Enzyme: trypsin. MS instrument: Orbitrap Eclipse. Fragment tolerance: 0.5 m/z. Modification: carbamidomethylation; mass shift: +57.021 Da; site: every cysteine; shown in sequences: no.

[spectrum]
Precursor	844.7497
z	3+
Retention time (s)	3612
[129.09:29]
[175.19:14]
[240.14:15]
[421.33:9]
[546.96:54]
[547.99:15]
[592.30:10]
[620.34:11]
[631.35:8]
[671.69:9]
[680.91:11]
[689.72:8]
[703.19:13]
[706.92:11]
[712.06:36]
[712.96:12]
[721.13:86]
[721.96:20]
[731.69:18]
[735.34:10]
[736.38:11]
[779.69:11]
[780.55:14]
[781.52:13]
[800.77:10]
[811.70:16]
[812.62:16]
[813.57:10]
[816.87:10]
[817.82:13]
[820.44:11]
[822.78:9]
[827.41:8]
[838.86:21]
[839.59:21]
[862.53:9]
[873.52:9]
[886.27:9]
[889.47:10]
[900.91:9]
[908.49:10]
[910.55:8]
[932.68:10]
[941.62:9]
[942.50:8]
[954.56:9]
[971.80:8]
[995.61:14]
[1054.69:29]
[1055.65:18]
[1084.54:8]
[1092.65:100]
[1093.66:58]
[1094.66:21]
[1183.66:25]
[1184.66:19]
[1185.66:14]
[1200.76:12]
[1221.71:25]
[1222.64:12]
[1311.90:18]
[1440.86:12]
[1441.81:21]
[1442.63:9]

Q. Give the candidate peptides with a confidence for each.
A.
* VPYRDYFLEKEPSQCQAFVR	99%

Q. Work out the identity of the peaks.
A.
y1	175.19
y3	421.33
y9++	546.96
y5	620.34
b5	631.35
b11-H2O++	712.06
b11++	721.13
y18+++	779.69
y6	780.55
precursor-H2O+++	838.86
y7	908.49
b7	941.62
y8	995.61
b8	1054.69
b8 iso1	1055.65
y9	1092.65
y9 iso1	1093.66
b9	1183.66
b9 iso1	1184.66
y10	1221.71
y10 iso1	1222.64
b10	1311.90
b11	1440.86

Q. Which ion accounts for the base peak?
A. The m/z 1092.65 peak is y9, meaning the last 9 residues (PSQCQAFVR), charge 1+.

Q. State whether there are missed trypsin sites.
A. Missed cleavage count: 2; located after R4 and K10.

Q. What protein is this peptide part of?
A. B-box zinc finger domain-containing protein (TGME49_271880, S8EYN4), residues 465 to 484.

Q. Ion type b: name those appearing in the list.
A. b5, b7, b8, b9, b10 and b11.